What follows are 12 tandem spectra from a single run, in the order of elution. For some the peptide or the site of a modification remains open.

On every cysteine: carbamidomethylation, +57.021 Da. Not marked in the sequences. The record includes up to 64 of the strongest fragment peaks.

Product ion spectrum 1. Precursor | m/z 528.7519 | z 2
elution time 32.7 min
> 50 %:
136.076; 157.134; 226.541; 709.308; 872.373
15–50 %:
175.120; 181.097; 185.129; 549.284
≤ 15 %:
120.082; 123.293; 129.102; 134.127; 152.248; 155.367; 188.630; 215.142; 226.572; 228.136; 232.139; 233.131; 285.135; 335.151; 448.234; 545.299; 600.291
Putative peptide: ALYCTICR
Confidence: 99%
Identified fragments: 175.120 [y1]; 335.151 [y2]; 448.234 [y3]; 549.284 [y4]; 709.308 [y5]; 872.373 [y6]; 185.129 [b2]; 157.134 [a2]; 136.076 [immonium Y]

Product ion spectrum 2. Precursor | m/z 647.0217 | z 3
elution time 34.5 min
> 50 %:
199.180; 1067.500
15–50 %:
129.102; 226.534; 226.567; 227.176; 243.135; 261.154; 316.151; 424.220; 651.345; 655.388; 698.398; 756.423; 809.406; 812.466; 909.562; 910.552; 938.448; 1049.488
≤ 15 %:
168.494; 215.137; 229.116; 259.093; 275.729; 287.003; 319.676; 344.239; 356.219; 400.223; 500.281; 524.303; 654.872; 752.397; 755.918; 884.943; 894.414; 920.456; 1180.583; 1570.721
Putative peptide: SDILDSPSSKPALKPEVR
Confidence: 90%
Identified fragments: 500.281 [y4]; 909.562 [y8]; 654.872 [y12 2+]; 698.398 [y13 2+]; 755.918 [y14 2+]; 812.466 [y15 2+]; 316.151 [b3]; 1180.583 [b12-H2O]; 756.423 [y14 2+ isotope]
Likely co-fragmented peptide: LLEEGTGAVYNK/2 at m/z 647.34, with 227.176 [b2]; 261.154 [y2]; 356.219 [b3]; 424.220 [y3]; 651.345 [y6]; 752.397 [y7]; 1067.500 [y10]

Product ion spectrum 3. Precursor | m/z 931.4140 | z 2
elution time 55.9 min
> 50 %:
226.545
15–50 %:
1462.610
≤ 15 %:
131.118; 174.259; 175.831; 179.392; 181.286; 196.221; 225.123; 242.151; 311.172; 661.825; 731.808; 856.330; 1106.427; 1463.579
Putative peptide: IQSAPTGTYSGFMDCAR
Confidence: 90%
Identified fragments: 856.330 [y7]; 1106.427 [y9]; 1462.610 [y13]; 731.808 [y13 2+]; 242.151 [b2]; 225.123 [b2-NH3]; 311.172 [b3-H2O]

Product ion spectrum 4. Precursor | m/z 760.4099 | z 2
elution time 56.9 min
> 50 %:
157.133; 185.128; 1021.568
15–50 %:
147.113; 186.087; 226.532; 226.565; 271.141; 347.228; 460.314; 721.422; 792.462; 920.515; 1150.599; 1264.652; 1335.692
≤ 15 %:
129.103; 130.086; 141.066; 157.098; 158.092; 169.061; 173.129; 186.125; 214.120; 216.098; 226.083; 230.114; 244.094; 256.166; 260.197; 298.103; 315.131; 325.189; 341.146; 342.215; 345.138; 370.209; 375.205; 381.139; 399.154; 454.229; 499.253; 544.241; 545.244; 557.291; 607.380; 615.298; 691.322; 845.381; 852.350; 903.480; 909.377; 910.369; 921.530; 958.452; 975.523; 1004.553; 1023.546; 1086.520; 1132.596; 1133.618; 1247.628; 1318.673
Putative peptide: AIANETQANFISIK
Confidence: 99%
Identified fragments: 147.113 [y1]; 260.197 [y2]; 347.228 [y3]; 460.314 [y4]; 607.380 [y5]; 721.422 [y6]; 792.462 [y7]; 920.515 [y8]; 1021.568 [y9]; 1264.652 [y11]; 1335.692 [y12]; 185.128 [b2]; 256.166 [b3]; 370.209 [b4]; 499.253 [b5]; 129.103 [y1-H2O]; 130.086 [y1-NH3]; 1132.596 [y10-H2O]; 1247.628 [y11-NH3]; 1318.673 [y12-NH3]; 157.133 [a2]; 342.215 [a4]; 158.092 [internal-AN-CO]; 186.087 [internal-AN]; 216.098 [internal-NE-CO]; 226.083 [internal-NE-H2O]; 230.114 [internal-TQ]; 244.094 [internal-NE]; 315.131 [internal-ANE]; 345.138 [internal-NET]; 375.205 [internal-NFI]

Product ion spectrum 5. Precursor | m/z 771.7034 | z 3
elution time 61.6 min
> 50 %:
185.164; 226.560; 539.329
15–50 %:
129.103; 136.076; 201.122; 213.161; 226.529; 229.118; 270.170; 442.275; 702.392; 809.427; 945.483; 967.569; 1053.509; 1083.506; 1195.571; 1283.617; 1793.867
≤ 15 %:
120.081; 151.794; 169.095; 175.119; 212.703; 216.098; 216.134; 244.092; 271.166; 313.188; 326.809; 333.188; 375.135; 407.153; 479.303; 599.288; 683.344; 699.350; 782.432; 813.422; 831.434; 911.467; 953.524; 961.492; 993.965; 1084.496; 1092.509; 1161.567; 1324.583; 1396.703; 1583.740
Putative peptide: DLVSQCDVITVNCPLHEGTR
Confidence: 90%
Identified fragments: 175.119 [y1]; 333.188 [y3]; 599.288 [y5]; 809.427 [y7]; 1083.506 [y9]; 1283.617 [y11]; 1396.703 [y12]; 229.118 [b2]; 201.122 [a2]

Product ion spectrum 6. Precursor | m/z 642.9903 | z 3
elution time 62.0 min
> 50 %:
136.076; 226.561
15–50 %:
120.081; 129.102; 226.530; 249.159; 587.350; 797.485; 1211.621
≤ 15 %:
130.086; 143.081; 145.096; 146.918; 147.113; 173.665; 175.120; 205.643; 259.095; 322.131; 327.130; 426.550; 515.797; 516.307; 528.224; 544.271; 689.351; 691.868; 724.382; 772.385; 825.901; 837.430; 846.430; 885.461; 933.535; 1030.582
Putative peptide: YLTNSHPSDDPIAELVR
Confidence: 90%
Identified fragments: 175.120 [y1]; 516.307 [y4]; 587.350 [y5]; 797.485 [y7]; 1211.621 [y11]; 825.901 [y15 2+]; 249.159 [a2]; 136.076 [immonium Y]

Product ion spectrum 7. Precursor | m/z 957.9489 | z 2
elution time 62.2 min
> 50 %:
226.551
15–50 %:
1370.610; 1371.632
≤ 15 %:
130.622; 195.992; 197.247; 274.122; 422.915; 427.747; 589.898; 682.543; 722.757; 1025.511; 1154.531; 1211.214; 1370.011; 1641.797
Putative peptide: ICATVSEESFVEQYPR
Confidence: 90%
Identified fragments: 1025.511 [y8]; 1154.531 [y9]; 1370.610 [y11]; 1641.797 [y14]; 274.122 [b2]

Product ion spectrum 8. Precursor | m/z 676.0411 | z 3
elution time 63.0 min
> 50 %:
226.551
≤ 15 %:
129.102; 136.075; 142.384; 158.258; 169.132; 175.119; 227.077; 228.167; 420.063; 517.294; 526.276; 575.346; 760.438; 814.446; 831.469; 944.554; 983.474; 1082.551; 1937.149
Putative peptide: QFLSHSSPVVLANAVTTVR
Confidence: 90%
Identified fragments: 175.119 [y1]; 575.346 [y5]; 760.438 [y7]; 831.469 [y8]; 944.554 [y9]; 1082.551 [b10]; 814.446 [y8-NH3]

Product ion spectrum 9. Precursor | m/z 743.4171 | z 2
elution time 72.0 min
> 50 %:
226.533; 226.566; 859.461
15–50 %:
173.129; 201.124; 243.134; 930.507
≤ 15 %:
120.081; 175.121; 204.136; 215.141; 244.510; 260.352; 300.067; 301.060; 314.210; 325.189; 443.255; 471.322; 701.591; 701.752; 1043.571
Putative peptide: SILELAPATSGLTGR
Confidence: 90%
Identified fragments: 175.121 [y1]; 859.461 [y9]; 930.507 [y10]; 201.124 [b2]; 314.210 [b3]; 443.255 [b4]; 173.129 [a2]

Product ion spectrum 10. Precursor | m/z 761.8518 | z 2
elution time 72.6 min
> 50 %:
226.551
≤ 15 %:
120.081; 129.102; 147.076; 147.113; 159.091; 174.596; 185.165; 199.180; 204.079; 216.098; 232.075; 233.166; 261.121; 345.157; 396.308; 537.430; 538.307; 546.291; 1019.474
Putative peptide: CALWQSISSQTNQ
Confidence: 90%
Identified fragments: 147.076 [y1]; 261.121 [y2]; 232.075 [b2]; 345.157 [b3]; 204.079 [a2]; 159.091 [immonium W]

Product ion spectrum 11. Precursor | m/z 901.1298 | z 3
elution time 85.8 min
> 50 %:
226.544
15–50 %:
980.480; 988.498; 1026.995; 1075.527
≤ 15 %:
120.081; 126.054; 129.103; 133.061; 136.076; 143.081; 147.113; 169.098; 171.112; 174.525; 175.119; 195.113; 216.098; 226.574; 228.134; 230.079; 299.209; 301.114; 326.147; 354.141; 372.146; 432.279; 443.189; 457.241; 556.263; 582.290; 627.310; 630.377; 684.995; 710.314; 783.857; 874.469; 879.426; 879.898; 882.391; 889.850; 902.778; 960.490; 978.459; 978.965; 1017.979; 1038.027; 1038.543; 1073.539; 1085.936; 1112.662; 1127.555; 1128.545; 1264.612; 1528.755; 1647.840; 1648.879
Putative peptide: AAGGDALAVGGDVSADDFPQKVLDATIK
Confidence: 90%
Identified fragments: 147.113 [y1]; 432.279 [y4]; 1112.662 [y10]; 630.377 [y11 2+]; 1647.840 [y15]; 988.498 [y19 2+]; 1038.027 [y20 2+]; 1073.539 [y21 2+]; 143.081 [b2]; 372.146 [b5]; 443.189 [b6]; 556.263 [b7]; 627.310 [b8]; 129.103 [y1-H2O]; 354.141 [b5-H2O]; 228.134 [internal-AVG]; 301.114 [internal-AGGD]; 120.081 [immonium F]

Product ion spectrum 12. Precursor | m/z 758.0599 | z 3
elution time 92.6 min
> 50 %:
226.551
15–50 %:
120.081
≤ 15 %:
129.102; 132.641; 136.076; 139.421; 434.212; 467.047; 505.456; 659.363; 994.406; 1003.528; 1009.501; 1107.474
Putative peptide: APTADVPNTAAFLGGMVAQEAIK
Confidence: 60%
Identified fragments: 659.363 [y6]; 1003.528 [y10]; 1009.501 [b11]; 129.102 [y1-H2O]; 120.081 [immonium F]

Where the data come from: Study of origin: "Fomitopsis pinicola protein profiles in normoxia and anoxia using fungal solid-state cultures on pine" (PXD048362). The material is from Fomitopsis pinicola. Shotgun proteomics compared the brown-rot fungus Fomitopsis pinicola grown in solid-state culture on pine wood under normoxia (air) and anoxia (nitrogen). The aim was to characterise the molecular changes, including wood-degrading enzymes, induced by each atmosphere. The digesting enzyme was trypsin. For these measurements the instrument was Orbitrap Exploris 480.